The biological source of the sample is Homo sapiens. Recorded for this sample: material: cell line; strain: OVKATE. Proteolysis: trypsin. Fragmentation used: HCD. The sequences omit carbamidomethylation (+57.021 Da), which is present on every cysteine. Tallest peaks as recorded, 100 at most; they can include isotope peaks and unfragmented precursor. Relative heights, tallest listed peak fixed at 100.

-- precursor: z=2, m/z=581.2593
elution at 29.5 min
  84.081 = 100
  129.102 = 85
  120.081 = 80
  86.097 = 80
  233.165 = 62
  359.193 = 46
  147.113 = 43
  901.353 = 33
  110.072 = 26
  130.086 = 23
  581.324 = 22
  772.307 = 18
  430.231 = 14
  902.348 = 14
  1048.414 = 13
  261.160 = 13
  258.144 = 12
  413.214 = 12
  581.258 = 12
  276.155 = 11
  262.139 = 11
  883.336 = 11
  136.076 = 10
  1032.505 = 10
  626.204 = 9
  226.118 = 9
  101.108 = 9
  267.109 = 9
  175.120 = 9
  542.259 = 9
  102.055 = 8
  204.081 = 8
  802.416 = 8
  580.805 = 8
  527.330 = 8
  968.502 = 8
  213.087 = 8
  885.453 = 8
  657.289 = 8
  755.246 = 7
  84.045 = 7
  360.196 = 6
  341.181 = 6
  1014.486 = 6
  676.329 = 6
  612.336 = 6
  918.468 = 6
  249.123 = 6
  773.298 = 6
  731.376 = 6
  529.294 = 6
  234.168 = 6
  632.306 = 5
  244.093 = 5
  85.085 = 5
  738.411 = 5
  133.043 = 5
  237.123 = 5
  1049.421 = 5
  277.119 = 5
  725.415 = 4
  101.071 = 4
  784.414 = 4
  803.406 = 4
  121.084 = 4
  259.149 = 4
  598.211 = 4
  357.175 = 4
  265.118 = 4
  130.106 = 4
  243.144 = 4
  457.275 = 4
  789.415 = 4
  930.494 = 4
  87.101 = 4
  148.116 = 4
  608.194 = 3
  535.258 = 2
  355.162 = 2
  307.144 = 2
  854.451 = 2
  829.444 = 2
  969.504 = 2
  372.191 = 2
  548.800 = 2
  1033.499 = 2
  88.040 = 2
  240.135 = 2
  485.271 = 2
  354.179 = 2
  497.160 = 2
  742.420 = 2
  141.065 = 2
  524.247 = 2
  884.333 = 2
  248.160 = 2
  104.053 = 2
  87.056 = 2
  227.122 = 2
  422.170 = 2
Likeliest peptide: LFEDDEHEK
Match probability: 0.99
Alternative assignments: none
PTMs: none; Molecular formula: C50H72N12O20; Calculated mass: 1160.4986 Da; Mass error: +4.7 ppm; Intensity explained: 66%; Bonds covered: 8 of 8; Neutral mass: 1160.504 Da; Stretches of unproven order: none
Interpreted peaks: 84.045 [imm E-18], 84.081 [imm K-17], 85.085 [imm K-17 isotope], 86.097 [imm L/I], 87.101 [imm L/I isotope], 88.040 [imm D], 101.108 [imm K], 102.055 [imm E], 110.072 [imm H], 120.081 [imm F], 121.084 [imm F isotope], 129.102 [y1-18], 130.086 [y1-17], 130.106 [y1-18 isotope], 147.113 [y1], 148.116 [y1 isotope], 233.165 [a2], 234.168 [a2 isotope], 249.123 [FE-28 internal], 258.144 [y2-18], 259.149 [y2-18 isotope], 261.160 [b2], 267.109 [EH internal], 276.155 [y2], 277.119 [FE internal], 372.191 [b3-18], 413.214 [y3], 497.160 [DDEH internal], 524.247 [y4-18], 542.259 [y4], 581.258 [precursor^2+], 657.289 [y5], 772.307 [y6], 883.336 [y7-18], 884.333 [y7-18 isotope], 901.353 [y7], 1048.414 [y8], 1049.421 [y8 isotope]
Likely interfering peptide: KNEIM[+15.9949]VAPDK, charge 2, m/z 580.80; its peaks: 243.144 [b2], 262.139 [y2], 359.193 [y3], 430.231 [y4], 485.271 [b4], 529.294 [y5], 632.306 [b5], 676.329 [y6], 731.376 [b6], 789.415 [y7], 802.416 [b7], 1014.486 [b9], 1032.505 [y9]